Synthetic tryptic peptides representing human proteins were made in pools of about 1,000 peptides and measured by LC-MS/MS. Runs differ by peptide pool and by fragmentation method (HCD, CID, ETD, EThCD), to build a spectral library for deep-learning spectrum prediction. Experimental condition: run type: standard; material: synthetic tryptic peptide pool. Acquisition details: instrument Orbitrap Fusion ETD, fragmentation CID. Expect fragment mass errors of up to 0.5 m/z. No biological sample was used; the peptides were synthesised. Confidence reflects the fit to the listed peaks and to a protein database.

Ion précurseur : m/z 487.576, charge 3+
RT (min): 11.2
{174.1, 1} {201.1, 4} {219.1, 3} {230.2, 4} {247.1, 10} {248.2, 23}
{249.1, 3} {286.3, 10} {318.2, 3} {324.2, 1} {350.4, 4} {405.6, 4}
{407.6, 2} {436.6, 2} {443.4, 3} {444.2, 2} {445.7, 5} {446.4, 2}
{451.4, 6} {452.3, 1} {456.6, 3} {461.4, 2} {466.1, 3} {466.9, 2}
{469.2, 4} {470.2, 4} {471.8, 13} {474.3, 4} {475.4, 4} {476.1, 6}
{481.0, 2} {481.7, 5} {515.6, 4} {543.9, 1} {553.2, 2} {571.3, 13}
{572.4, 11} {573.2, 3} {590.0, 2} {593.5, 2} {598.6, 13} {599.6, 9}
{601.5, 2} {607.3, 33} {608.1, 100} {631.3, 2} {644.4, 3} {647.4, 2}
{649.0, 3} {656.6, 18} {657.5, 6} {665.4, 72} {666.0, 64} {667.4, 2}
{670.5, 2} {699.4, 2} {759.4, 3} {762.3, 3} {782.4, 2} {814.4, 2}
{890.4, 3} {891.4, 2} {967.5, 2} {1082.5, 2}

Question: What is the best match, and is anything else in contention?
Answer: MDANSKDKPPETK - very high, 99%

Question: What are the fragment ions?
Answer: [(219.1, "a2"), (230.2, "y2-H2O"), (247.1, "b2"), (248.2, "y2"), (286.3, "y5²⁺"), (318.2, "b3"), (350.4, "y6²⁺"), (445.7, "b8²⁺"), (471.8, "y8²⁺"), (474.3, "y4"), (481.7, "prec-H2O³⁺"), (515.6, "y9²⁺"), (571.3, "y5"), (607.3, "b11²⁺"), (608.1, "y11²⁺"), (656.6, "y12-H2O²⁺"), (665.4, "y12²⁺"), (699.4, "y6"), (762.3, "b7"), (814.4, "y7"), (890.4, "b8"), (891.4, "b8 13C")]

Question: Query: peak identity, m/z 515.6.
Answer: The signal at m/z 515.6 is annotated y9²⁺: the last 9 residues (SKDKPPETK), charge 2+.

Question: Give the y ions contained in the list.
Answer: y2, y4, y5, y6, y7, y8, y9, y11 and y12.

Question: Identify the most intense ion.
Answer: m/z 608.1 = y11²⁺; the last 11 residues (ANSKDKPPETK), charge 2+.

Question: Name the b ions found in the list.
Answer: b2, b3, b7, b8 and b11.